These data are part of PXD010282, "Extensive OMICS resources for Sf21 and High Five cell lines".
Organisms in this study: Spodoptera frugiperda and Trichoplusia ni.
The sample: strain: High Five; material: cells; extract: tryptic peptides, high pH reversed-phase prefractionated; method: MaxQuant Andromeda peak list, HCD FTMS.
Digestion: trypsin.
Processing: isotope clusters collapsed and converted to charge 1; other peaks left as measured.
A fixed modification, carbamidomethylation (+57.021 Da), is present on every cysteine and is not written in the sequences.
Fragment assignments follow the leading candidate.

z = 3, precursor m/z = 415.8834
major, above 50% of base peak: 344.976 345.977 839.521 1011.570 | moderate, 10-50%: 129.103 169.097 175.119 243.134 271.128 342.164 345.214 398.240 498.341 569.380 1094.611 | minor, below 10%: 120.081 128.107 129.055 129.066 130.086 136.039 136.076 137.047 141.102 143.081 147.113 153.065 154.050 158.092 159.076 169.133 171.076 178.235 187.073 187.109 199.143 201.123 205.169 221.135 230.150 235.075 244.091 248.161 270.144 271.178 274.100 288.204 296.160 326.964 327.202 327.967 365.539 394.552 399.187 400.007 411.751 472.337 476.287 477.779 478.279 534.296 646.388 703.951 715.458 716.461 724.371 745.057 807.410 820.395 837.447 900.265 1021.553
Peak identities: 175.119 [y1], 288.204 [y2], 498.341 [y4], 569.380 [y5], 839.521 [y7], 477.779 [y8(2+)], 1011.570 [y9], 235.075 [b2], 158.092 [y1-17], 271.178 [y2-17], 411.751 [y7-17(2+)], 1094.611 [y10-64], 171.076 [b2-64], 394.552 [prec-64(3+)], 478.279 [y8(2+)+i]
Ranked matches:
1. SM(ox)GDNRAPILR, 0.99
Modifications: oxidation on M2 | Elemental formula: C50H88N18O17S | Bonds covered: 7 of 10 | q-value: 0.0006 | Taxon: Trichoplusia ni | Stretches of unproven order: S1-M2, N5-R6, P8-I9